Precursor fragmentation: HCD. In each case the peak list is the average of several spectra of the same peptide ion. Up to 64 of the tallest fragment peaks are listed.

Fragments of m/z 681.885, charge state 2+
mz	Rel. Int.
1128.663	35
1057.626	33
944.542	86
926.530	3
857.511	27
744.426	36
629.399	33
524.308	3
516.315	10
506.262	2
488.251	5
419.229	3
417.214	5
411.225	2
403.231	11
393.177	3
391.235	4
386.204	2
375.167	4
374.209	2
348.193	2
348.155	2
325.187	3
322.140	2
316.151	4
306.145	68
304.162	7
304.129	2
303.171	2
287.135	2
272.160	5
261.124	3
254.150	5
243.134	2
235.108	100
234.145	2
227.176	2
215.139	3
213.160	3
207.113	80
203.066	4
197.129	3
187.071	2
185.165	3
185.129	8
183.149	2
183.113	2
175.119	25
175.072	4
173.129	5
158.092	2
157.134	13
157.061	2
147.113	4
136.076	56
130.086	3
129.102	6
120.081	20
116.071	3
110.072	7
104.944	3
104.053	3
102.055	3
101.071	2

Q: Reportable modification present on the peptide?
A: Modifications to report: none.

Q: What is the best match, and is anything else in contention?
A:
1. AYALSIDLLVER 0.99

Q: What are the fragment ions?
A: 102.055 -> imm E, 136.076 -> imm Y, 157.134 -> int(AL-CO), 158.092 -> y1-NH3, 175.119 -> y1, 185.129 -> int(AL), 185.165 -> int(LV-CO), 207.113 -> a2, 213.160 -> int(LV), 227.176 -> int(LL), 235.108 -> b2, 254.150 -> int(ALS-H2O), 272.160 -> int(ALS), 287.135 -> y2-NH3, 304.162 -> y2, 306.145 -> b3, 316.151 -> int(SID), 348.193 -> int(YAL), 386.204 -> y3-NH3, 391.235 -> a4, 403.231 -> y3, 419.229 -> b4, 488.251 -> b5-H2O, 506.262 -> b5, 516.315 -> y4, 629.399 -> y5, 744.426 -> y6, 857.511 -> y7, 926.530 -> y8-H2O, 944.542 -> y8, 1057.626 -> y9, 1128.663 -> y10

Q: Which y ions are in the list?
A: y1, y2, y3, y4, y5, y6, y7, y8, y9 and y10.

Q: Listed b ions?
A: b2, b3, b4 and b5.

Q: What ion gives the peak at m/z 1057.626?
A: m/z 1057.626 is y9: the last 9 residues (LSIDLLVER), charge 1+.